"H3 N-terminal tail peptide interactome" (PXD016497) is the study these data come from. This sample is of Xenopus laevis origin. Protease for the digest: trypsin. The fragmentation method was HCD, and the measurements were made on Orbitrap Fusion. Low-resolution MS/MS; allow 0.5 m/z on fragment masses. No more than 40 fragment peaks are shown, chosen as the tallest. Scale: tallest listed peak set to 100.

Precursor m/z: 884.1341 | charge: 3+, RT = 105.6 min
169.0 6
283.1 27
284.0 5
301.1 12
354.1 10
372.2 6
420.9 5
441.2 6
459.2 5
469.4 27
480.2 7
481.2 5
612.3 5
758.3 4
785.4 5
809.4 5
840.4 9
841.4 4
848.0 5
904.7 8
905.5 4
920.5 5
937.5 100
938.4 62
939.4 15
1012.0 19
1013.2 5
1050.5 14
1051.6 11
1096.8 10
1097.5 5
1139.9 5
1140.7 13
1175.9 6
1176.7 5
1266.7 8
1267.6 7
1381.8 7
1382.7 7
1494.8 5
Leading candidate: EGNASGITLLEALDCIIPPQRPTNK
ID confidence: high, 99%
Runners-up: none
Chemical formula: C114H192N32O38S
Calculated monoisotopic mass: 2649.3796 Da
Explained intensity: 80%
Bond coverage: 11 of 24
Order taken from the database: E1-N3, S5-I7, T8-L9, E11-A12, C15-I16, P19-K25
Peak labels:
ion	m/z
y8	937.5
y8 M+1	938.4
b3-H2O	283.1
y8(2+)	469.4
y18(2+)	1012.0
y9	1050.5
b3	301.1
y9 M+1	1051.6
b4-H2O	354.1
y20(2+) or b21(2+)	1096.8
y7	840.4
y11	1266.7
y16(2+)	904.7
y11 M+1	1267.6
y12 M+1	1382.7
y12	1381.8
b2-H2O	169.0
b4	372.2
y22(2+)	1175.9
y7(2+)	420.9
y8-NH3	920.5
b7-NH3	612.3
y15(2+)	848.0
y13	1494.8
y7 M+1	841.4